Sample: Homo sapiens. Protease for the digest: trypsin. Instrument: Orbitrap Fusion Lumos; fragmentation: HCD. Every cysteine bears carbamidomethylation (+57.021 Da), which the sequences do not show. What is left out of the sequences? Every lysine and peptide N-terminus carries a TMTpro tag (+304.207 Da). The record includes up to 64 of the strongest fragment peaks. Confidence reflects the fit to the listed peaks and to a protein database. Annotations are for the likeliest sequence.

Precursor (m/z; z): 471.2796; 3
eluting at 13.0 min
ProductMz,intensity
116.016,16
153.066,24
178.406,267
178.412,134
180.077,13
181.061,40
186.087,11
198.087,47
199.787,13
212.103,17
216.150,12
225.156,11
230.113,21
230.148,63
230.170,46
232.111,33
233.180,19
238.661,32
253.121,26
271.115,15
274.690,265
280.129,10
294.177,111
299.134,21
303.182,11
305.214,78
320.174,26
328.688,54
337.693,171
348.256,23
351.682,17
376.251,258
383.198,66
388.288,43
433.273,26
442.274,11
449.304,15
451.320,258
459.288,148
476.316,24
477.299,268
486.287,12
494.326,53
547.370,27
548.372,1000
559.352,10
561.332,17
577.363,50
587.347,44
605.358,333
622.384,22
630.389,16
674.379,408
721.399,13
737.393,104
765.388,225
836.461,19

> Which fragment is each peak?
{"y1 +K": 451.32, "y2 +P": 548.37, "y2(2+)": 274.69, "b1 +A": 376.25, "b2 +T": 477.30, "b3 +Q": 605.36, "b4 +C": 765.39, "b2-18": 459.29, "b3-18": 587.35, "a1": 348.26, "a2": 449.30, "a3": 577.36, "a4": 737.39, "int. TQ-18": 212.10, "int. TQ": 230.11, "cleaved tag": 305.21}

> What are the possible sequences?
1. ATQCVPK, confident, 99%

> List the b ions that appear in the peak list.
b1, b2, b3 and b4.

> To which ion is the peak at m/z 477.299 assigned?
The peak at m/z 477.299 is b2: the first 2 residues (AT), charge 1+.

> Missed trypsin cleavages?
No.

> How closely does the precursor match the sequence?
Referenced to the computed m/z of 471.2789, the error is +1.4 ppm.